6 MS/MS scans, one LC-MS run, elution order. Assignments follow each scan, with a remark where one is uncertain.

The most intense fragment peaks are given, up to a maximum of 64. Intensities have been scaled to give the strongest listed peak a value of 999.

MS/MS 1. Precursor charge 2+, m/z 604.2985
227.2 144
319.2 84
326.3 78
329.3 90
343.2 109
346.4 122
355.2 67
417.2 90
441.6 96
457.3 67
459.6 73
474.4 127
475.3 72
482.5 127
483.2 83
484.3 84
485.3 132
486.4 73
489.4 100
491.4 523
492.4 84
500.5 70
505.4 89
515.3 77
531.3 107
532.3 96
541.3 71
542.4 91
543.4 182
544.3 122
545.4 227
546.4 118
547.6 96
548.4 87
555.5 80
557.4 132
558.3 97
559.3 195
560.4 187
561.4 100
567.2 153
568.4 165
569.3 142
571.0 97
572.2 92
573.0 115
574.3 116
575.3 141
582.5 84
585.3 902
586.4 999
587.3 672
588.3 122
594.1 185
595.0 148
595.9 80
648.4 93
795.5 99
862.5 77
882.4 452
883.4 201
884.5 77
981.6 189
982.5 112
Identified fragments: 227.2 b2, 326.3 b3, 329.3 y3-NH3, 346.4 y3, 457.3 y4-NH3, 474.4 y4, 491.4 y8^2, 542.4 b5-H2O, 648.4 y5, 795.5 y6, 862.5 b7, 882.4 y7, 883.4 y7 isotope, 981.6 y8, 982.5 y8 isotope
Candidates:
#1 LLVSM(ox)C(pam)QGNR (prob. 75%)
#2 something unlisted (prob. 25%)

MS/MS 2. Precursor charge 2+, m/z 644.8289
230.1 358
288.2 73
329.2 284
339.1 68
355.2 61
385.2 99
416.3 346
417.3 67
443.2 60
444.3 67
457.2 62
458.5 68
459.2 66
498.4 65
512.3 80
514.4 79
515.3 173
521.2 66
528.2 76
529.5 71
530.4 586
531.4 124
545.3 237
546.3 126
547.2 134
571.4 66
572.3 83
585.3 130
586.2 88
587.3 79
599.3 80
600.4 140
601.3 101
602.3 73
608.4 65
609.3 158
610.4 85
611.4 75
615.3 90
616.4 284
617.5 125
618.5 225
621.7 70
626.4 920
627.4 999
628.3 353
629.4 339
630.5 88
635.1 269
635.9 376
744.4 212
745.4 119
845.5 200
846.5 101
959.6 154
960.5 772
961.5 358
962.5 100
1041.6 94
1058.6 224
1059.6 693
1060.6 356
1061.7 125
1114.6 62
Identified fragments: none made
Candidates: no confident match

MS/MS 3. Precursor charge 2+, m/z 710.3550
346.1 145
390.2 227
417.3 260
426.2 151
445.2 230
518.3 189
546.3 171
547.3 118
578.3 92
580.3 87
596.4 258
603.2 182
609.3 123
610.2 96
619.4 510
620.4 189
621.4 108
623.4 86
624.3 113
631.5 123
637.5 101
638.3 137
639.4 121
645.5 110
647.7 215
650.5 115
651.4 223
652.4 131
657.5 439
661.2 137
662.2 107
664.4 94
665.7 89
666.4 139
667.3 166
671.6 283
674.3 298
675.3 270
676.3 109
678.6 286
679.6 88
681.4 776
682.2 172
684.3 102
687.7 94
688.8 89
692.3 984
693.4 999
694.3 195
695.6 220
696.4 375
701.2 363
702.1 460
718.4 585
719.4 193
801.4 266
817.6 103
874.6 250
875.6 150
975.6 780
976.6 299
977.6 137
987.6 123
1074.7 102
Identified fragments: 346.1 b2, 390.2 y4, 417.3 a3, 445.2 b3, 518.3 y5, 546.3 b4, 603.2 b5, 619.4 y6, 620.4 y6 isotope, 684.3 b6-H2O, 701.2 parent-H2O^2, 718.4 y7, 719.4 y7 isotope, 801.4 b7, 817.6 y8, 874.6 y9, 875.6 y9 isotope, 975.6 y10, 976.6 y10 isotope, 1074.7 y11
Candidates:
#1 (fo)-MWVTGVVTQGASR (prob. 80%)
#2 something unlisted (prob. 20%)

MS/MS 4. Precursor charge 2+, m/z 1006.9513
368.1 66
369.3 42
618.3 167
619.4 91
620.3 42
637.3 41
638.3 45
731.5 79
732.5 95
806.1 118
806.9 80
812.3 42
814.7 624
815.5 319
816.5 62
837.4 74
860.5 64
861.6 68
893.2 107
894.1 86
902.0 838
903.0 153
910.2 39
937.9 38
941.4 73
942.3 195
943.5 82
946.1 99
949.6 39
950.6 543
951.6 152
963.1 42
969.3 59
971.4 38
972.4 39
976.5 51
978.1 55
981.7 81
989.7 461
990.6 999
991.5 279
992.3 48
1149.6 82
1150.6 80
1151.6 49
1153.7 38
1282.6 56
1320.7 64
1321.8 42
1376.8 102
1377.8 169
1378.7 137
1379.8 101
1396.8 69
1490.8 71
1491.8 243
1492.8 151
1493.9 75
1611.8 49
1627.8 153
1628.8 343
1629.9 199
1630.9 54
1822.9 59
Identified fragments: 368.1 b3-H2O, 618.3 y5, 637.3 b5, 731.5 y6, 814.7 y14^2, 860.5 y7, 971.4 y8-H2O, 989.7 y8, 1149.6 y9, 1153.7 b10, 1282.6 b11, 1376.8 y12, 1377.8 b12-H2O, 1378.7 b12-H2O isotope, 1490.8 y13, 1627.8 y14
Candidates:
#1 NPC(pam)HNGGLC(cam)EEISQEVR (prob. 75%)
#2 something unlisted (prob. 25%)

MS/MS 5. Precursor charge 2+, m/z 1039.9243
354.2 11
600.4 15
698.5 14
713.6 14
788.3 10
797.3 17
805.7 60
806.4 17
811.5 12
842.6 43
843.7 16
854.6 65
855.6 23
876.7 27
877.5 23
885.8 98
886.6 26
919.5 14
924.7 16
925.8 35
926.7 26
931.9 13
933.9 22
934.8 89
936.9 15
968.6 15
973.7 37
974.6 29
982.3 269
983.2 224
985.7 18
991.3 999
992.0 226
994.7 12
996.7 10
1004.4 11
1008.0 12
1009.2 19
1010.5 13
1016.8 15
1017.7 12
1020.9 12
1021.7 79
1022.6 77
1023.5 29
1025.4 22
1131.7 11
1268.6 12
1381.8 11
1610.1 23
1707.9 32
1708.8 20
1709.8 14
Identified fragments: 600.4 y5-H3PO4, 805.7 y14-H3PO4^2, 842.6 y7-H3PO4, 843.7 y7-H3PO4 isotope, 885.8 y15-H3PO4^2, 933.9 y16-H3PO4^2, 934.8 y15^2, 982.3 a9, 991.3 parent-H3PO4^2
Candidates:
#1 NPC(cam)HNGGLC(cam)EEIS(ph)QEVR (prob. 90%)
Mods: carbamidomethylation on C3, carbamidomethylation on C9 and phosphorylation on S13
Intensity explained: 54%
Source protein: Lactadherin (MFGE8, Q08431)
Species: Homo sapiens

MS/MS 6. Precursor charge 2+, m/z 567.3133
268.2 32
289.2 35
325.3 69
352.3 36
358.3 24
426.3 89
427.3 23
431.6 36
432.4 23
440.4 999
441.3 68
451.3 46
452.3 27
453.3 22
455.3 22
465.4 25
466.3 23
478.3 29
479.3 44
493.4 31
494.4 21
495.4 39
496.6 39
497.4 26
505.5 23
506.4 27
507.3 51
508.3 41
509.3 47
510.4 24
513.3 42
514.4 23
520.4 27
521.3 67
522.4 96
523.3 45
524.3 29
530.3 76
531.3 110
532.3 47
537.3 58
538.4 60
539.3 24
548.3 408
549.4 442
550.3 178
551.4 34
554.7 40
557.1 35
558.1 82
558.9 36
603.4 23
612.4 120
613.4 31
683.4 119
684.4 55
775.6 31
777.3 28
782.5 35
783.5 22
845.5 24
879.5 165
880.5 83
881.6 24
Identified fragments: 289.2 y2, 352.3 b3, 426.3 y3, 427.3 y3 isotope, 440.4 y7^2, 451.3 b4, 522.4 b5, 558.1 parent-H2O^2, 612.4 y4, 613.4 y4 isotope, 683.4 y5, 684.4 y5 isotope, 782.5 y6, 783.5 y6 isotope, 845.5 b7, 879.5 y7, 880.5 y7 isotope
Candidates:
#1 (fo)-ILPVAWHNR (prob. 85%)
#2 something unlisted (prob. 15%)
Mods: formylation on the N-terminus
Intensity explained: 43%
Source protein: Lactadherin (MFGE8, Q08431)
Species: Homo sapiens

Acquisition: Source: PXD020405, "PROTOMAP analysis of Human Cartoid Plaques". The sample was sourced from Homo sapiens. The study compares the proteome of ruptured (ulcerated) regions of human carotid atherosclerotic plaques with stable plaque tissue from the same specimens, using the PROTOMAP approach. Sample details: material: carotid atherosclerotic plaque tissue; clinical group: carotid atherosclerosis; method: SDS-PAGE in-gel tryptic digest, label-free LC-MS/MS; fraction: gel band 12. For digestion, trypsin was used. Ion dissociation was performed by CID. MS2 resolution: low (0.5 m/z tolerance).